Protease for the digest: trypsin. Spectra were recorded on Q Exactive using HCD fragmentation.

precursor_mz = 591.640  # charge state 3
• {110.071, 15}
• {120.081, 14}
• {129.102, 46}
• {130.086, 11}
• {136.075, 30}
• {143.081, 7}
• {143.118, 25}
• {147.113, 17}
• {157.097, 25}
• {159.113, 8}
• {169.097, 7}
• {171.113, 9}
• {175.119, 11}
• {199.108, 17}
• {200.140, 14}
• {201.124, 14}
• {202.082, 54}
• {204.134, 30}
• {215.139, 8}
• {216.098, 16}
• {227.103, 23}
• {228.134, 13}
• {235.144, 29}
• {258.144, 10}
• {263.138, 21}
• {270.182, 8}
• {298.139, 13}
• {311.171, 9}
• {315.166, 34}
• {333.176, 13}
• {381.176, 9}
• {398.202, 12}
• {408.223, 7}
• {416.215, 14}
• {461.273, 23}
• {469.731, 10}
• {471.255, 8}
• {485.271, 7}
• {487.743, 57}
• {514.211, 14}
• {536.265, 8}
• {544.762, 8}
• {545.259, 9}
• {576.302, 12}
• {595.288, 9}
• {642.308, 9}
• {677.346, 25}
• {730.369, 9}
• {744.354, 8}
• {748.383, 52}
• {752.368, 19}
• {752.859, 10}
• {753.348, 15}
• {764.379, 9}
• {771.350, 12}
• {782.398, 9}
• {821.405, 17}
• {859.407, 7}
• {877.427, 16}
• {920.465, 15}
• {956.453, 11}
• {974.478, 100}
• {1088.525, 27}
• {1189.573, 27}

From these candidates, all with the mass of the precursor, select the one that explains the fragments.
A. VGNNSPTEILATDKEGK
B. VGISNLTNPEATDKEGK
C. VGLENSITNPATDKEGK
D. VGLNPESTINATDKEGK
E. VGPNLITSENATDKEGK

B.

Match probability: 99%
Explained peaks:
y(9)+: 974.478
y(9)++: 487.743
int SN: 202.082
y(7)+: 748.383
a(2)+: 129.102
y(3)-H2O+: 315.166
y(2)+: 204.134
y(10)+: 1088.525
y(11)+: 1189.573
y(6)+: 677.346
int GI-CO: 143.118
b(2)+: 157.097
y(4)+: 461.273
int PE: 227.103
y(14)++: 752.368
int PE-CO: 199.108
y(1)+: 147.113
y(8)+: 877.427
int TN: 216.098
int NL-CO: 200.140
int IS: 201.124
int SNLT: 416.215
int PEATD: 514.211
int PEA: 298.139
y(3)+: 333.176
int NL: 228.134
y(5)+: 576.302
y(1)-NH3+: 130.086
int KE: 258.144
int GI: 171.113
y(11)++: 595.288
b(8)-NH3+: 782.398
y(7)-H2O+: 730.369
int PEATDK: 642.308
y(10)++ 13C: 545.259
b(3)+: 270.182
b(5)+: 471.255
y(10)++: 544.762
int LT: 215.139
y(8)-H2O+: 859.407